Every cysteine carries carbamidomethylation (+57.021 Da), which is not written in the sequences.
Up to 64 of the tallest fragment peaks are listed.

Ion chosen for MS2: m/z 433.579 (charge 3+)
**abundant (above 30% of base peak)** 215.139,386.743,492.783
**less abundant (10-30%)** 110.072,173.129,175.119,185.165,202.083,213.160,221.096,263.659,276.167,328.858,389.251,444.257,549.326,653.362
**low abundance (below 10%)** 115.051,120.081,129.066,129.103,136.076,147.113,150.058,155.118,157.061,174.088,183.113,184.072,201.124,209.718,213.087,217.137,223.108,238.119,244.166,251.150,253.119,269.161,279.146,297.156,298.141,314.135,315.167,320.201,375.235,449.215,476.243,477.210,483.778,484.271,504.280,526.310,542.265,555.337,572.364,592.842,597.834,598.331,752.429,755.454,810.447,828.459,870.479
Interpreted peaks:
m/z 173.129: internal SL-CO
m/z 174.088: a2+
m/z 175.119: y1+
m/z 183.113: internal SL-H2O
m/z 184.072: b2-H2O+
m/z 201.124: internal SL
m/z 202.083: b2+
m/z 213.087: internal PD
m/z 297.156: b3-H2O+
m/z 298.141: b3-NH3+
m/z 314.135: internal PDT
m/z 315.167: b3+
m/z 328.858: y8+++
m/z 386.743: y6++
m/z 444.257: y7++
m/z 483.778: y8-H2O++
m/z 484.271: y8-NH3++
m/z 492.783: y8++
m/z 549.326: y9++
m/z 555.337: y4-NH3+
m/z 572.364: y4+
m/z 592.842: y10++
m/z 755.454: y6-NH3+
m/z 870.479: y7-NH3+
Potential peptides:
* NSLPDTVQIRR 0.99
Modifications: none | Molecular formula: C54H95N19O18 | Calculated monoisotopic mass: 1297.7102 Da | Intensity explained: 50% | Bond coverage: 7 of 10 | Taxon: Homo sapiens | Precursor neutral mass: 1297.715 Da | Order not fixed by the main ion series: T6-V7, Q8-R10

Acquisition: This sample is of Homo sapiens origin. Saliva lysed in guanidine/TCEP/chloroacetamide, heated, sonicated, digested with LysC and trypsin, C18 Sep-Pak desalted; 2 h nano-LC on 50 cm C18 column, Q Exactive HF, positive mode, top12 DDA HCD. Experimental condition: material: stimulated saliva; extract: LysC and trypsin digest; method: nano-LC C18 reversed phase, Q Exactive HF, top12 DDA HCD. Enzyme used for proteolysis: trypsin. Fragmentation type: HCD.